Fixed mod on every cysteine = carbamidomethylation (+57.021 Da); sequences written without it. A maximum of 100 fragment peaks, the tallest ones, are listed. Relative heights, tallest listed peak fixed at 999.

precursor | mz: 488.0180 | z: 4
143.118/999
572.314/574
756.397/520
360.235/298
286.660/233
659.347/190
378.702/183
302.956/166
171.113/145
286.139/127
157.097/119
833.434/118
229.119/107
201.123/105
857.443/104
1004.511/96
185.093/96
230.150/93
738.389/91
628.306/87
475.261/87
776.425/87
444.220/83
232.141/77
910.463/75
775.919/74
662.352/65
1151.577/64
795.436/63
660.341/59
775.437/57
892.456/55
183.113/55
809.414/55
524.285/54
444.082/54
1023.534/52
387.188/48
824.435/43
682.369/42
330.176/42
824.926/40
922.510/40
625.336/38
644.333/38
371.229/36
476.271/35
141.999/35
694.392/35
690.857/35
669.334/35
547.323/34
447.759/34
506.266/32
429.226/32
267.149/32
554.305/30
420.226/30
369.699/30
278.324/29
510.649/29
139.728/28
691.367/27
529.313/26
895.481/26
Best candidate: GLIDGLTKFFTPSPDGRK
Probability correct: 99%
Other possibilities: none in contention
Modified residues: none | Formula: C89H141N23O26 | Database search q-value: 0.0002 | Precursor neutral mass: 1948.043 Da
Peak identities: 360.235 (y(3)), 475.261 (y(4)), 572.314 (y(5)), 286.660 (y(5)²⁺), 659.347 (y(6)), 330.176 (y(6)²⁺), 756.397 (y(7)), 378.702 (y(7)²⁺), 857.443 (y(8)), 429.226 (y(8)²⁺), 1004.511 (y(9)), 1151.577 (y(10)), 775.919 (y(14)²⁺), 833.434 (y(15)²⁺), 171.113 (b(2)), 554.305 (y(5)-H2O), 738.389 (y(7)-H2O), 369.699 (y(7)-H2O²⁺), 143.118 (a(2)), 157.097 (int PS-CO), 185.093 (int PS), 201.123 (int ID-CO), 229.119 (int ID), 230.150 (int TK), 286.139 (int IDG), 387.188 (int DGLT), 524.285 (int TKFF), 776.425 (y(14)²⁺ 13C)

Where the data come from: Sampled organism(s): Homo sapiens. Recorded for this sample: strain: HEK293; material: cells; extract: FLAG immunoprecipitation. Digestion of the proteins employed trypsin. The instrument was Q Exactive HF, and the fragmentation method was HCD.